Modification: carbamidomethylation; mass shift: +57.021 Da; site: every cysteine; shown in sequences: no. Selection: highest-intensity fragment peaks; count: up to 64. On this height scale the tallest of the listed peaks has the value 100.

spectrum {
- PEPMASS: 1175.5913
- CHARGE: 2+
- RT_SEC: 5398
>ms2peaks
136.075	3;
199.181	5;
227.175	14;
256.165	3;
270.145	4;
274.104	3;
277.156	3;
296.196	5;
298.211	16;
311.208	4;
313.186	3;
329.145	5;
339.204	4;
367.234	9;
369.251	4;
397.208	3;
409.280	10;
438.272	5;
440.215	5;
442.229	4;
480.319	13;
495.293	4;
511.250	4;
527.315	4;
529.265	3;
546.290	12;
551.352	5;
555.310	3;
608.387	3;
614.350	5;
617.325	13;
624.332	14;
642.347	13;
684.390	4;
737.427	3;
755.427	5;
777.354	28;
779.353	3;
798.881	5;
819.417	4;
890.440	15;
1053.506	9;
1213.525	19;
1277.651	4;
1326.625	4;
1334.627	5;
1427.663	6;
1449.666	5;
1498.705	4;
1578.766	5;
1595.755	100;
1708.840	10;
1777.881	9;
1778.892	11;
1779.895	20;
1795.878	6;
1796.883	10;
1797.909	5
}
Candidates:
1) LLAAGESLPATLCYICAGNIDK: firm, 99%
Modified residues: only the fixed ones | Molecular formula: C102H168N26O33S2 | Precursor mass error: -1.2 ppm | Explained intensity: 77% | Bond coverage: 15 of 21 | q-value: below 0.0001
Annotation: 1595.76 -> y14, 777.35 -> y7, 1779.90 -> y16-H2O iso2, 1213.53 -> y10, 298.21 -> b3, 890.44 -> y8, 624.33 -> b7-H2O, 227.18 -> b2, 642.35 -> b7, 617.33 -> y6, 546.29 -> y5, 1778.89 -> y16-H2O iso1, 1708.84 -> y15, 1796.88 -> y16 iso1, 1777.88 -> y16-H2O, 1053.51 -> y9, 1795.88 -> y16, 1427.66 -> y12, 329.15 -> internal AAGE, 755.43 -> b8, 614.35 -> a7, 199.18 -> a2, 1326.63 -> y11, 527.32 -> a6, 369.25 -> b4, 270.15 -> internal PAT, 1498.71 -> y13, 529.27 -> y5-NH3, 277.16 -> internal YI, 313.19 -> internal LAAG, 256.17 -> internal LAA, 737.43 -> b8-H2O, 555.31 -> b6, 274.10 -> internal GES, 136.08 -> immonium Y

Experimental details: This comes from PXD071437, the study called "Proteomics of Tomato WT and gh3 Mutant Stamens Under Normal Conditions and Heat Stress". The sample material stems from Solanum lycopersicum. Recorded for this sample: strain: Micro-Tom; material: stamens from 10 mm floral buds. Proteolysis: trypsin. The measurements were made on Q Exactive.